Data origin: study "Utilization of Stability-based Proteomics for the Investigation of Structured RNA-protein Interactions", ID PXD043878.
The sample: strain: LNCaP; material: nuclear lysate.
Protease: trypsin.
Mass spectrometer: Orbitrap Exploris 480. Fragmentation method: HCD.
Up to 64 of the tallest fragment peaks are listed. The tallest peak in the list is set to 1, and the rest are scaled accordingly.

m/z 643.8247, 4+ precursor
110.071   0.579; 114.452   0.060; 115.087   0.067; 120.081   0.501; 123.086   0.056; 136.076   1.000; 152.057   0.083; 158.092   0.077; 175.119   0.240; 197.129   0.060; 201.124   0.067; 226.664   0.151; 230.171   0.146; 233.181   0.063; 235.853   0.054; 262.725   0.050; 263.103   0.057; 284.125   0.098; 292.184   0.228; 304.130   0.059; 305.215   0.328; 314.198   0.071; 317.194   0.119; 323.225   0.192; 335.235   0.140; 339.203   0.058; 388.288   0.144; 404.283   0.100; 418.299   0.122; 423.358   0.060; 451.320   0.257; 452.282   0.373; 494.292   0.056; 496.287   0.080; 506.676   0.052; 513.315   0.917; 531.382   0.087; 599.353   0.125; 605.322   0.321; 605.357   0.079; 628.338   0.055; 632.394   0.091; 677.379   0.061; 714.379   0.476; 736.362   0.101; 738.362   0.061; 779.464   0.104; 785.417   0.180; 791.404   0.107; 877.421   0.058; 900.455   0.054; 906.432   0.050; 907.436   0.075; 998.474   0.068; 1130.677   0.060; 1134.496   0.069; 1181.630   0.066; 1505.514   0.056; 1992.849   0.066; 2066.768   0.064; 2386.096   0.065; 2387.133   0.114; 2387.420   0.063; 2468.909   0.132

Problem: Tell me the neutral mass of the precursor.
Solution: 2571.270 Da [(m/z − 1.00728) × 4].

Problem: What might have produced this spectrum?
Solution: (+304.21)-FFDANYDGK(+304.21)DYDPVAAR - confident

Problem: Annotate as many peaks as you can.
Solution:
ion	m/z
y1	175.12
y3	317.19
y5	513.32
y6	628.34
y7	791.40
y8	906.43
b1	452.28
b2	599.35
b3	714.38
b4	785.42
y1-NH3	158.09
y5-NH3	496.29
int PV	197.13
int FD	263.10
int PVAA	339.20
int DGK(+304.21)	605.36
F immonium	120.08
Y immonium	136.08
tag ion	305.22

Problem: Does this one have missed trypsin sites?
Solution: Missed after K9; count 1.

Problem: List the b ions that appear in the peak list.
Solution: b1, b2, b3 and b4.

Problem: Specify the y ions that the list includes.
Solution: y1, y3, y5, y6, y7 and y8.